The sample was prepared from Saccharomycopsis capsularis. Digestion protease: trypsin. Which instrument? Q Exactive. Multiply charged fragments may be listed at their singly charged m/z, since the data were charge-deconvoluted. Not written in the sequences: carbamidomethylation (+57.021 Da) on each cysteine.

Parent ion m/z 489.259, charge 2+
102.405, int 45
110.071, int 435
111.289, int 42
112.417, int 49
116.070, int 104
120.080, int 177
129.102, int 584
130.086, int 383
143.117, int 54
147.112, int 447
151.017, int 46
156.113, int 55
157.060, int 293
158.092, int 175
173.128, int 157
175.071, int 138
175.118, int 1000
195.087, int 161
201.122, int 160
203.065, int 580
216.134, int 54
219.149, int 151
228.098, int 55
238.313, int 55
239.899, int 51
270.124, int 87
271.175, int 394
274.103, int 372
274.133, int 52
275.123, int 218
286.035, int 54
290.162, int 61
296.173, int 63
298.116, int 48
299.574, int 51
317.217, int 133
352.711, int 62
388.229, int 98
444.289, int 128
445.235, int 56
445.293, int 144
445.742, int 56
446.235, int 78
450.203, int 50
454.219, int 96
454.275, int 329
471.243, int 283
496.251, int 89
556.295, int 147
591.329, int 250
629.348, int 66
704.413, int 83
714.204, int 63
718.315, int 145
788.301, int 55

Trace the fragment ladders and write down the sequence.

In neutral form, the 2+ precursor at m/z 489.259 has a mass of 976.503 Da.

The y series is read from the C-terminus and starts from water plus a proton (19.018):
y1 147.112: +128.094 = K
y3 317.217: +170.105 = a gap, perhaps A + V, or G + L/I
y4 454.275: +137.058 = H
y5 591.329: +137.054 = H
y6 704.413: +113.084 = L/I
Beyond the last y ion, up to the whole peptide (MH+): 273.10 = a gap, perhaps C(+57.02) + L/I, or S + W

We read the b series from the N-terminus, starting from a proton (1.007):
b2 203.065: +202.058 = a gap, perhaps A + M, or D + S
b3 274.103: +71.038 = A
b? 718.315: +444.212 = residues left unassigned
How far from the last b ion to MH+ minus water? 241.19 = a gap, perhaps K + L/I

Given the precursor mass, the b ion at 718.315 and the y ion at 317.217 break bonds that are 57.01 apart: G
Given the precursor mass, the b ion at 718.315 and the y ion at 147.112 break bonds that are 113.09 apart: L/I

These singly charged ions give only part of the sequence: [202.058 Da]ALHHGLK. Read L as L or I.

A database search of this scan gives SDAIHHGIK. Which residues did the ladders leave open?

202.058: SD, 202.059 by calculation
Calculated mass 976.509 Da; observed 976.503 Da.

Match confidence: very strong, 99%
Peak identities: [(147.112, "y1+"), (317.217, "y3+"), (454.275, "y4+"), (591.329, "y5+"), (296.173, "y5++"), (704.413, "y6+"), (352.711, "y6++"), (388.229, "y7++"), (445.742, "y8++"), (203.065, "b2+"), (274.103, "b3+"), (718.315, "b7+"), (129.102, "y1-H2O+"), (130.086, "y1-NH3+"), (175.071, "a2+"), (110.071, "imm. H")]